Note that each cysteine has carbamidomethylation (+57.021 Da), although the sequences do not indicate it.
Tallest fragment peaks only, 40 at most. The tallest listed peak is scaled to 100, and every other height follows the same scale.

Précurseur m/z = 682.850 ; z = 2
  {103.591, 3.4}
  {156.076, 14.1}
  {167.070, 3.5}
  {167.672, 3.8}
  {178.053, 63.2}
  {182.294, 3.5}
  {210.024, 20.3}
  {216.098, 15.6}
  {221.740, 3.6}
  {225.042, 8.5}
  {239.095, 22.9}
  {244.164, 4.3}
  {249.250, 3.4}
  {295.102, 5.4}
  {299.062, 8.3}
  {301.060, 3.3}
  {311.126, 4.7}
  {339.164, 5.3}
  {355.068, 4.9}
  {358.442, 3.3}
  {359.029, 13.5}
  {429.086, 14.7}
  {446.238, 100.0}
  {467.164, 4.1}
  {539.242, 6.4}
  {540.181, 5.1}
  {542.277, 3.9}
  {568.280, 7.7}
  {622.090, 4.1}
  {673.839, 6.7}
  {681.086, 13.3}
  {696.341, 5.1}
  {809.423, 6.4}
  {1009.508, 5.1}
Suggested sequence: QQVEALQGQVQH (confidence 0.90)
Modifications: none
Formula: C57H93N19O20
Calculated mass: 1363.6844 Da
Bonds covered: 5 of 11
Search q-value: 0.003
From protein: Pulmonary surfactant-associated protein D (SFTPD, P35247)
Position in protein: 229-240
Organism: Homo sapiens
Observed mass: 1363.685 Da
Specificity: one end was not made by the enzyme
Residues the ladder does not order: Q1-V3, E4-A5, G8-Q11
Fragment assignments: 156.08 y1, 568.28 y5, 696.34 y6, 809.42 y7, 1009.51 y9, 339.16 b3-NH3, 539.24 b5-NH3, 673.84 precursor-H2O++

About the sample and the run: The sample was sourced from Homo sapiens. Experimental condition: material: tracheal aspirate; clinical group: intubated premature infant with lung injury. The peptides result from digestion with trypsin. Acquisition: HCD on Q Exactive.